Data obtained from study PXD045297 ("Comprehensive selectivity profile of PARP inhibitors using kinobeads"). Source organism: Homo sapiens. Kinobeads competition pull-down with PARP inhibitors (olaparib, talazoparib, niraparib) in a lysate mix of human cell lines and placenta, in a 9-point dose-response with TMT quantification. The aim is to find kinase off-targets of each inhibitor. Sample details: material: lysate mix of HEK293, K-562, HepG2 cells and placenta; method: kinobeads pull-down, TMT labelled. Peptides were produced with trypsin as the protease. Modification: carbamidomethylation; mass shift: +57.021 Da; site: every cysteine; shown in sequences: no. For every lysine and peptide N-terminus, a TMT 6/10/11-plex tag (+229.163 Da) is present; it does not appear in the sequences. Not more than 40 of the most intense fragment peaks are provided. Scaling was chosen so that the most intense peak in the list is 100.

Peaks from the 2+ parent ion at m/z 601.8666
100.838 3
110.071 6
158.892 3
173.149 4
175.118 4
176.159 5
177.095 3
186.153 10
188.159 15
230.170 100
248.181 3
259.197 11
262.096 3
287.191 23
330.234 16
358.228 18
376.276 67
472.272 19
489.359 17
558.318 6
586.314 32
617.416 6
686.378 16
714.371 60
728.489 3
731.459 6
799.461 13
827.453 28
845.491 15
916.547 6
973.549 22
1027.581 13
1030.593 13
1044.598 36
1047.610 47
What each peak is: 376.28 y1 +K; 489.36 y2 +I; 617.42 y3 +Q; 731.46 y4 +N; 916.55 y6 +AN; 287.19 b1 +G; 358.23 b2 +A; 472.27 b3 +N; 586.31 b4 +N; 714.37 b5 +Q; 827.45 b6 +I; 259.20 a1; 330.23 a2; 558.32 a4; 686.38 a5; 799.46 a6; 230.17 tag ion
Best candidate: GANNQIK
Chance of being right: 99%
Other contenders: nothing close
Modifications: only the fixed ones; Formula: C46[13C]8H93N13[15N]2O15; Monoisotopic mass: 1201.7185 Da; Cleavages seen: 6 of 6; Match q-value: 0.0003; Source protein: Cell division cycle protein 27 homolog (CDC27, P30260); Protein's organism: Homo sapiens; Neutral mass: 1201.719 Da